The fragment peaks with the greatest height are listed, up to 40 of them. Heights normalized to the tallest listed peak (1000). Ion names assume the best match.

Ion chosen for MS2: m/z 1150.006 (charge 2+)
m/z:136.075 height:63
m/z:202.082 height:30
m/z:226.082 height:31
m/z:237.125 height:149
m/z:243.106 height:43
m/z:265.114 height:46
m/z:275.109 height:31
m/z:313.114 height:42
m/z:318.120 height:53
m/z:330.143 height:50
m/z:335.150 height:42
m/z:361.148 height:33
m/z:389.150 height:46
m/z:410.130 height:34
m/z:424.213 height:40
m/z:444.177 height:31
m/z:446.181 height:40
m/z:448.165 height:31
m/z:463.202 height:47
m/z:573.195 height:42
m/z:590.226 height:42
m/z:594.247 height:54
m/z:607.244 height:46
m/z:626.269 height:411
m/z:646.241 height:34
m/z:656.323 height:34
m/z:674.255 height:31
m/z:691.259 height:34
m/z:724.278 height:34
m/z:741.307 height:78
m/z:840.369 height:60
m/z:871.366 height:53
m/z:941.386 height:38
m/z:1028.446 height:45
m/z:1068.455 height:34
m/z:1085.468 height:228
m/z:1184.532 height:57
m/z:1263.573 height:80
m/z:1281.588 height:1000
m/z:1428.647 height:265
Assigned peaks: y2 +C(cam)R = 335.150, y3 +Q = 463.202, y4 +Y = 626.269, y5 +D = 741.307, y6 +V = 840.369, y8 +ST = 1028.446, y9 +G = 1085.468, y10 +V = 1184.532, y11 +P = 1281.588, y12 +F = 1428.647, b2 +TY = 265.114, b5 +SNQ = 594.247, b7 +NY = 871.366, y2-NH3 = 318.120, y3-NH3 = 446.181, y5-NH3 = 724.278, y9-NH3 = 1068.455, y11-H2O = 1263.573, b6-NH3 = 691.259, a2 = 237.125, int. SN = 202.082, int. SNQ = 330.143, imm Y = 136.075
Best hit: TYSNQNYFPVGSTVDYQC(cam)R
Probability correct: 99%
Modified residues: carbamidomethylation on C18
Molecular formula: C100H143N27O34S
Calculated mass: 2298.0011 Da
Matched intensity: 82%
Bond coverage: 12 of 18
Residues the ladder does not order: T1-Y2, S3-Q5, N6-Y7, S12-T13, C18-R19

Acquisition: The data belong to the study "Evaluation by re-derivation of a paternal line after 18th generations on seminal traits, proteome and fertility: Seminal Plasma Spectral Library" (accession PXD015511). Taxonomy: Oryctolagus cuniculus. The sample: strain: paternal line R; material: seminal plasma; extract: 1D SDS-PAGE gel slices, in-gel trypsin digest. The proteins had been digested by trypsin. Acquisition was done on TripleTOF 5600.